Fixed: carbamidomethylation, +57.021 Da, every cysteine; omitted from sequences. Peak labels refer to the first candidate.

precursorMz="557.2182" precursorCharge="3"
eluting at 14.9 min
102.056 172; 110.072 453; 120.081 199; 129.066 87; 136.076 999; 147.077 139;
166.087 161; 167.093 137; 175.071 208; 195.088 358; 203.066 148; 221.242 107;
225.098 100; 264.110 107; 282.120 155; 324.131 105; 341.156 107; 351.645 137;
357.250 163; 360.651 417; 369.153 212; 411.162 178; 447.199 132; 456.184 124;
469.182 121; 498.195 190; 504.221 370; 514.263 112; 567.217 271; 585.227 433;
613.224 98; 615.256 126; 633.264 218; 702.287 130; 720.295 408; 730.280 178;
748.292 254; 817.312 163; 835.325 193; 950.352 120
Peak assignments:
- 102.056: imm(E)
- 110.072: imm(H)
- 120.081: imm(F)
- 136.076: imm(Y)
- 147.077: a2
- 166.087: y1
- 167.093: int GH-CO
- 175.071: b2
- 195.088: int GH
- 203.066: int SD
- 225.098: int HS
- 264.110: int SGH-H2O
- 282.120: int SGH
- 324.131: int EGH
- 341.156: a4
- 351.645: y7-H2O++
- 360.651: y7++
- 369.153: b4
- 411.162: int GHSE
- 447.199: y4
- 456.184: b5
- 504.221: y5
- 567.217: b6-H2O
- 585.227: b6
- 615.256: y6-H2O
- 633.264: y6
- 702.287: y7-H2O
- 720.295: y7
- 730.280: b7-H2O
- 748.292: b7
- 817.312: b8-H2O
- 835.325: b8
- 950.352: b9
Best candidate: SSGHSEYSDSEGHSGF
Reliability: confident, 99%
Calculated mass: 1668.6288 Da
Mass error: +2.4 ppm
Matched intensity: 90%
Bond coverage: 11 of 15
Specificity: one end was not made by the enzyme
Order not fixed by the main ion series: G3-H4, H13-G15

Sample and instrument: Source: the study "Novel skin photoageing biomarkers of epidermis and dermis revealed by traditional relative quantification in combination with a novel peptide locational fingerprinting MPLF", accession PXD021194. The sample was prepared from Homo sapiens. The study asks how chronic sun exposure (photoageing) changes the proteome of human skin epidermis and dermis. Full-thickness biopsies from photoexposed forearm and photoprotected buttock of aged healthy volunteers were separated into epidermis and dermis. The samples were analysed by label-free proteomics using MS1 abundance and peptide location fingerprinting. Experimental condition: material: skin epidermis. The digest was prepared with trypsin. Data were collected with HCD fragmentation on Q Exactive.